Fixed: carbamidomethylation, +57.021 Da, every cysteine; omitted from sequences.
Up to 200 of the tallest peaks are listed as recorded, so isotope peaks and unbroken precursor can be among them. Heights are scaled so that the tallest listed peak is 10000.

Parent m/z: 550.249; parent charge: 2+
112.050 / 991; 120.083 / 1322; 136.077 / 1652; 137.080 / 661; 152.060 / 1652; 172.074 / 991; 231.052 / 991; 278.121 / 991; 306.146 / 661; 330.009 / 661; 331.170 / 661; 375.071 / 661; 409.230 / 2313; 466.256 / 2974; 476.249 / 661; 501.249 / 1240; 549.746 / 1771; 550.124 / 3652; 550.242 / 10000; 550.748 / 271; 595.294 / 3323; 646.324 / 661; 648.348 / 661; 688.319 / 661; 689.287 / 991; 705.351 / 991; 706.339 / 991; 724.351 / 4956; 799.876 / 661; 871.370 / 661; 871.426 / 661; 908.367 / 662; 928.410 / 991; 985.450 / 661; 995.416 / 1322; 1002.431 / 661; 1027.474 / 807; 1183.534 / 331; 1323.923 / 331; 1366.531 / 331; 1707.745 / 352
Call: NGGFEEGPHR
Conf.: very strong, 99%
Other candidates: none
Chemical formula: C46H66N16O16 | Calculated monoisotopic mass: 1098.4843 Da | Bond coverage: 6 of 9 | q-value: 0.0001 | Protein match: F17A17.37 protein (ATHA2-1, Q9SFB1) | Residues: 198-207 | Organism: Arabidopsis thaliana | Order not shown by the fragments: G3-F4, P8-R10
Fragment ions: 409.23 [y3], 466.26 [y4], 595.29 [y5], 724.35 [y6], 928.41 [y8], 985.45 [y9], 172.07 [b2], 706.34 [y6-H2O], 908.37 [b9-NH3], 120.08 [imm(F)]

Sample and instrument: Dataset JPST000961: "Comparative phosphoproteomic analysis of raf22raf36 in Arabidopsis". Species: Arabidopsis thaliana. Proteins were proteolysed with trypsin. The instrument in this experiment was TripleTOF 5600.